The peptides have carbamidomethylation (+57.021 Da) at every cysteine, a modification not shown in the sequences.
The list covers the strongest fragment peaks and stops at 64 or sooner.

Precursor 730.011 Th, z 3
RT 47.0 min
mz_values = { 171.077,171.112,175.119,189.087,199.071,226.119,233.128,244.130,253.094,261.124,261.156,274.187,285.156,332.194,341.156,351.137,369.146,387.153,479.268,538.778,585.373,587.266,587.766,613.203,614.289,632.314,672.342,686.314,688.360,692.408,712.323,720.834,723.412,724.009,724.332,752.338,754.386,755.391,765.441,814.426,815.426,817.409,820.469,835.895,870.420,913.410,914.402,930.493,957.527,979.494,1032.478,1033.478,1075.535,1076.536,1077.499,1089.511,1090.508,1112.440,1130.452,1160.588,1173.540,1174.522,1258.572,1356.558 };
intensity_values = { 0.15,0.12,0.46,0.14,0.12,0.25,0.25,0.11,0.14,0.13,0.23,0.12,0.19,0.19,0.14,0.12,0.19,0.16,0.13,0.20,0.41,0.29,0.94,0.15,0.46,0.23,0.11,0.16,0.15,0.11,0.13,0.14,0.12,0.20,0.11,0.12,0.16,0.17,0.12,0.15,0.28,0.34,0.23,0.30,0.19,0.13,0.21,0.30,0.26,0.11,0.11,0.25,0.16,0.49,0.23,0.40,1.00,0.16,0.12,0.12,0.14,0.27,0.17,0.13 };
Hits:
1. ESTSIHDMNDKLENELANK (probable, 90%)
Monoisotopic mass: 2187.0114 Da
Intensity explained: 20%
Cleavages seen: 7 of 18
From protein: Liprin-alpha-2 (Ppfia2, Q8BSS9)
Residues: 353-371
Precursor neutral mass: 2187.011 Da
Order not fixed by the main ion series: E1-I5, H6-D10, N14-L16, N18-K19
Fragment matches: 817.409 [y7]; 835.895 [y14^2]; 930.493 [y8]; 261.156 [y2]; 724.009 [parent-H2O^3]; 332.194 [y3]; 686.314 [b12^2]; 387.153 [b4-H2O]; 1112.440 [b10-H2O]; 688.360 [y6]; 189.087 [a2]; 1130.452 [b10]; 199.071 [b2-H2O]; 244.130 [y2-NH3]; 724.332 [parent-NH3^3]

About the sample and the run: This one is from Mus musculus. Sample details: strain: C57; material: sensorimotor cortex homogenate; treatment: alpha-synuclein preformed fibrils; time: 3 months post-injection; extract: phosphopeptide enrichment (PolyMAC). The digestion used trypsin. The measurements used Orbitrap Fusion Lumos as the mass spectrometer and HCD for fragmentation.